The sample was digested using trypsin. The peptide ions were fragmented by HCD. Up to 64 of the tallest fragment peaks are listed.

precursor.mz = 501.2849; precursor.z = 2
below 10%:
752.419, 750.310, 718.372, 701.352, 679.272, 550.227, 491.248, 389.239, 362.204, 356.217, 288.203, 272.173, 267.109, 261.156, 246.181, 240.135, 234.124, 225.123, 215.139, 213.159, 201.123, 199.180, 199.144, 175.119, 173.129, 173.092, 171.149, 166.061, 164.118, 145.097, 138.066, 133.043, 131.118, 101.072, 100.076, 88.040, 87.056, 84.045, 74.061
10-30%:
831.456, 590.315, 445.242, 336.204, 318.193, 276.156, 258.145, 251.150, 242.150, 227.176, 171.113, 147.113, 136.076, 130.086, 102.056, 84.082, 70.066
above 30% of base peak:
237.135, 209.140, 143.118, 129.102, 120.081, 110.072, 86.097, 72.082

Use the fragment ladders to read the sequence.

The precursor sits at m/z 501.2849 with charge 2+, so the neutral mass is 1000.555 Da.

y ions: C-terminus first, starting mass water plus a proton (19.018):
y1 147.113: +128.095 = K
y2 261.156: +114.043 = N
y3 362.204: +101.048 = T
y4 491.248: +129.044 = E
y5 590.315: +99.067 = V
y6 718.372: +128.057 = Q
y7 831.456: +113.084 = L/I
From the final y ion to the whole peptide (MH+): 170.11 = a gap that could be A + V, or G + L/I

Sequence with mass gaps: {170.11}LQVETNK. I and L are not distinguished.

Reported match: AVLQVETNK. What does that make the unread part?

170.11 Da is AV, whose residues add up to 170.106.
Total: 1000.555 Da calculated, 1000.555 Da from the precursor.

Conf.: 99%
Peak assignments: 86.10: L/I immonium; 72.08: V immonium; 143.12: a2; 129.10: y1-H2O; 147.11: y1; 171.11: b2; 84.08: K-NH3 immonium; 590.32: y5; 130.09: y1-NH3; 831.46: y7; 102.06: E immonium; 84.05: E-H2O immonium; 701.35: y6-NH3; 362.20: y3; 101.07: Q immonium; 491.25: y4; 261.16: y2; 718.37: y6; 74.06: T immonium; 87.06: N immonium